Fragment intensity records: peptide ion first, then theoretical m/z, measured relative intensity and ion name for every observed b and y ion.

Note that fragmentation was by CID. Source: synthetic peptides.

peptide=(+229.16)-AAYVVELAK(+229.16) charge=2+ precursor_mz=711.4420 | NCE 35
[1121.677, 37.01] = y8
[1050.640, 43.99] = y7
[1046.608, 37.01] = b8
[975.571, 50.00] = b7
[887.576, 64.01] = y6
[862.487, 73.00] = b6
[788.508, 93.99] = y5
[733.445, 54.00] = b5
[689.440, 79.00] = y4
[634.376, 100.00] = b4
[561.342, 15.00] = y8++
[560.397, 64.99] = y3
[535.308, 91.99] = b3
[525.823, 2.00] = y7++
[447.313, 62.01] = y2
[376.276, 54.00] = y1
[372.244, 36.01] = b2
[345.223, 2.00] = y4++
[301.207, 26.00] = b1

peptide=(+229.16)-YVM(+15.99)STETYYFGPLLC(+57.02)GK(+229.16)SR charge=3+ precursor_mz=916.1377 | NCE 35
[1363.772, 33.33] = y10
[1286.647, 33.33] = b18++
[1216.703, 66.65] = y9
[1159.682, 66.65] = y8
[1054.538, 33.33] = y16++
[949.545, 66.65] = y6
[895.977, 100.00] = y13++
[845.453, 33.33] = y12++
[836.461, 66.65] = y5
[827.417, 66.65] = b5
[763.921, 33.33] = y11++
[682.390, 66.65] = y10++
[608.855, 66.65] = y9++
[580.345, 66.65] = y8++
[492.302, 33.33] = b2

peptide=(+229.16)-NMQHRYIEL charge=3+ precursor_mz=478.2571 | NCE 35
[830.452, 3.00] = y6
[693.393, 3.00] = y5
[651.335, 100.00] = b8++
[603.312, 4.00] = b3
[586.813, 41.99] = b7++
[530.271, 11.00] = b6++
[448.740, 6.00] = b5++
[415.730, 2.00] = y6++
[370.689, 2.00] = b4++
[344.213, 4.00] = b1
[261.145, 1.00] = y2

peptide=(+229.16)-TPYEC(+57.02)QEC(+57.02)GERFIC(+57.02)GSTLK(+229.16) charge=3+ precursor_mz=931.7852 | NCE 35
[1483.603, 3.00] = b10
[1310.745, 10.00] = y9
[1297.539, 4.00] = b8
[1232.069, 100.00] = y18++
[1209.540, 7.00] = b18++
[1183.542, 5.00] = y17++
[1154.644, 9.00] = y8
[1152.998, 2.00] = b17++
[1137.508, 9.00] = b7
[1102.474, 8.00] = b16++
[1102.011, 4.00] = y16++
[1058.958, 1.00] = b15++
[1037.490, 20.00] = y15++
[1030.447, 2.00] = b14++
[1008.466, 6.00] = b6
[1007.576, 6.00] = y7
[957.474, 3.00] = y14++
[950.432, 3.00] = b13++
[894.492, 15.00] = y6
[893.890, 6.00] = b12++
[880.407, 5.00] = b5
[828.924, 26.00] = y12++
[820.356, 8.00] = b11++
[748.908, 4.00] = y11++
[734.461, 10.00] = y5
[720.377, 9.00] = b4
[677.440, 3.00] = y4
[655.876, 14.00] = y9++
[591.334, 3.00] = b3
[590.407, 3.00] = y3
[489.360, 4.00] = y2
[376.276, 9.00] = y1
[331.218, 10.00] = b1

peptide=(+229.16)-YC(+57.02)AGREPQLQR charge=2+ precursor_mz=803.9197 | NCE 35
[1432.720, 33.01] = b10
[1304.662, 5.00] = b9
[1214.606, 2.00] = y10
[1191.578, 4.00] = b8
[1054.575, 2.00] = y9
[983.538, 3.00] = y8
[966.466, 62.99] = b6
[837.424, 14.00] = b5
[770.416, 15.00] = y6
[716.864, 33.01] = b10++
[681.323, 7.00] = b4
[652.835, 6.00] = b9++
[641.373, 100.00] = y5
[624.301, 13.00] = b3
[607.807, 6.00] = y10++
[596.293, 9.00] = b8++
[553.264, 9.00] = b2
[532.263, 4.00] = b7++
[527.791, 3.00] = y9++
[483.737, 2.00] = b6++
[416.262, 3.00] = y3
[393.234, 8.00] = b1
[303.178, 1.00] = y2

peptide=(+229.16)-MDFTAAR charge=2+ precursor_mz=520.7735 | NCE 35
[866.428, 38.99] = b6
[795.391, 43.99] = b5
[724.354, 21.00] = b4
[680.336, 21.00] = y6
[623.306, 12.00] = b3
[565.309, 100.00] = y5
[476.238, 100.00] = b2
[418.241, 4.00] = y4
[361.211, 9.00] = b1
[317.193, 2.00] = y3
[246.156, 1.00] = y2
[175.119, 14.00] = y1

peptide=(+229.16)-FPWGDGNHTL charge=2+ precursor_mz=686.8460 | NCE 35
[1140.542, 2.56] = b8
[1003.484, 25.63] = b7
[996.453, 10.25] = y9
[889.441, 2.56] = b6
[832.419, 43.58] = b5
[713.321, 2.56] = y7
[660.371, 10.25] = b3
[656.300, 7.69] = y6
[621.299, 100.00] = b9++
[570.775, 51.27] = b8++
[541.273, 12.82] = y5
[377.239, 15.38] = b1
[370.208, 2.56] = y3

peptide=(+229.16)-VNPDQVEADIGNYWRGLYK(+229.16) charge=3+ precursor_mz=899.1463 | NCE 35
[1498.837, 3.00] = y10
[1385.753, 2.00] = y9
[1328.731, 1.00] = y8
[1310.679, 2.00] = b10
[1197.595, 28.00] = b9
[1184.100, 20.00] = y18++
[1160.582, 3.00] = b18++
[1127.079, 26.00] = y17++
[1082.568, 2.00] = b8
[1078.552, 4.00] = y16++
[1051.625, 1.00] = y6
[1022.508, 7.00] = b16++
[1021.039, 20.00] = y15++
[1011.531, 10.00] = b7
[993.997, 2.00] = b15++
[957.010, 4.00] = y14++
[907.475, 2.00] = y13++
[882.488, 6.00] = b6
[865.546, 2.00] = y5
[842.954, 14.00] = y12++
[807.435, 3.00] = y11++
[783.420, 6.00] = b5
[749.922, 100.00] = y10++
[709.445, 9.00] = y4
[693.380, 4.00] = y9++
[664.869, 1.00] = y8++
[655.361, 17.00] = b4
[652.423, 2.00] = y3
[607.848, 2.00] = y7++
[540.334, 2.00] = b3
[539.339, 4.00] = y2
[526.316, 1.00] = y6++
[443.282, 9.00] = b2
[376.276, 5.00] = y1
[329.239, 4.00] = b1

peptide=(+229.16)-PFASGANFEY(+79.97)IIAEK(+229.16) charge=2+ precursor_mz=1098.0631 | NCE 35
[1868.903, 3.00] = y14
[1819.851, 10.00] = b14
[1721.835, 7.00] = y13
[1690.808, 7.00] = b13
[1650.798, 9.00] = y12
[1619.771, 12.00] = b12
[1563.766, 11.00] = y11
[1506.687, 15.00] = b11
[1435.707, 13.00] = y9
[1393.603, 8.00] = b10
[1321.664, 12.00] = y8
[1174.596, 4.00] = y7
[1150.573, 11.00] = b9
[1045.553, 100.00] = y6
[1021.530, 14.00] = b8
[934.955, 3.00] = y14++
[874.462, 14.00] = b7
[861.421, 15.00] = y13++
[802.524, 8.00] = y5
[782.387, 1.00] = y11++
[760.419, 12.00] = b6
[718.357, 2.00] = y9++
[689.382, 18.99] = b5
[632.361, 11.00] = b4
[587.802, 2.00] = y7++
[576.355, 17.00] = y3
[545.328, 14.00] = b3
[505.318, 11.00] = y2
[474.291, 13.00] = b2
[376.276, 15.00] = y1